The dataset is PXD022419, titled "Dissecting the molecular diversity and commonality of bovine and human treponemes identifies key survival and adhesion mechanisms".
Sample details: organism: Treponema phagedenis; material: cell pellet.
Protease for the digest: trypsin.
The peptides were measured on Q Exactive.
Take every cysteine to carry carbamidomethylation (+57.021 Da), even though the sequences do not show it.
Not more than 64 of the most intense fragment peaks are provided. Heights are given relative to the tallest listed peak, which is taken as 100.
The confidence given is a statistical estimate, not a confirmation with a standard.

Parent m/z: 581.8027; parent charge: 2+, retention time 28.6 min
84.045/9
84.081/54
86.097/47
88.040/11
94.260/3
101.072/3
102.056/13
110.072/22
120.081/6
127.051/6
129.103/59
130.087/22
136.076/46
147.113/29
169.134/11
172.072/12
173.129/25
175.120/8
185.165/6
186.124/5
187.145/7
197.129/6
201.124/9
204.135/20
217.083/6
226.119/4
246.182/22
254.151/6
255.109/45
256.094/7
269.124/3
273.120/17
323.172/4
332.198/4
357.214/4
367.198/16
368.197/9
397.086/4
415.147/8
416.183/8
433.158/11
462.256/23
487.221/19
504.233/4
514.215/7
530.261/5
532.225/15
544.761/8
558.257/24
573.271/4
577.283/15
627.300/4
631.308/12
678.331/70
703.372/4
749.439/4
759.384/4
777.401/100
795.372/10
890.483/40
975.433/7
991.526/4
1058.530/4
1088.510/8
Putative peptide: NGTIVTDSEVK
Est. probability: 99%
Modified residues: none
Elemental formula: C48H83N13O20
Calculated monoisotopic mass: 1161.5877 Da
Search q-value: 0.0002
Source protein: D-stereospecific phenylhydantoinase (hyuA, A0A0B7GRA5)
Precursor neutral mass: 1161.591 Da
Stretches of unproven order: N1-G2, S8-E9
Peaks accounted for: 84.045 is imm E-H2O; 84.081 is imm K-NH3; 86.097 is imm L/I; 88.040 is imm D; 102.056 is imm E; 129.103 is y1-H2O; 130.087 is y1-NH3; 147.113 is y1; 172.072 is b2; 173.129 is VT-CO internal; 201.124 is VT internal; 217.083 is TD internal; 246.182 is y2; 255.109 is b3-H2O; 256.094 is b3-NH3; 273.120 is b3; 357.214 is y3-H2O; 368.197 is b4-H2O; 433.158 is TDSE internal; 462.256 is y4; 577.283 is y5; 678.331 is y6; 759.384 is y7-H2O; 777.401 is y7; 890.483 is y8; 991.526 is y9